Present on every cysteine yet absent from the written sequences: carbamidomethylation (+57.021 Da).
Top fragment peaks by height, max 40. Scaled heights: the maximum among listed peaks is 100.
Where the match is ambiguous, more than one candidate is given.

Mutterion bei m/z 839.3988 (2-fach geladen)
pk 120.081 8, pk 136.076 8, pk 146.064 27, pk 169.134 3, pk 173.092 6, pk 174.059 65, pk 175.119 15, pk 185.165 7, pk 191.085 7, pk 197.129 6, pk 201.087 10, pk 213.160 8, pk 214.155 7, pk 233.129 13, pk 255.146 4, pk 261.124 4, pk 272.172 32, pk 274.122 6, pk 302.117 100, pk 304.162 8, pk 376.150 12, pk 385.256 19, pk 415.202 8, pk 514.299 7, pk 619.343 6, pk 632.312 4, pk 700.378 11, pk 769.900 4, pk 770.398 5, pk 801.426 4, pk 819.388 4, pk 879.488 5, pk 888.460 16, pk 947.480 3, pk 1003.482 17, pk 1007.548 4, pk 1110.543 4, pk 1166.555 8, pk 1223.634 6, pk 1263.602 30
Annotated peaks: y1 at 175.119, y2 at 272.172, y3 at 385.256, y4 at 514.299, y5 at 700.378, y6 at 801.426, y7 at 888.460, y8 at 1003.482, y9 at 1166.555, y10 at 1263.602, b1 at 174.059, b2 at 302.117, b3 at 415.202, y2-17 at 255.146, a1 at 146.064, a2 at 274.122, PY-28 internal at 233.129, PY internal at 261.124, PYD internal at 376.150, imm Y at 136.076
Rank 1: (+42.01)-MQLPYDSTWELPR
Confidence: very high, 99%
Modifications: acetylation on the N-terminus; Elemental formula: C76H112N18O23S; Calculated mass: 1676.7868 Da; Backbone bonds with an ion: 12 of 12; From protein: Platelet-derived growth factor receptor beta (PDGFRB, P09619); Location: 585-597; Taxon: Homo sapiens

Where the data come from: Taxonomy: Homo sapiens. Precursors were fragmented using HCD.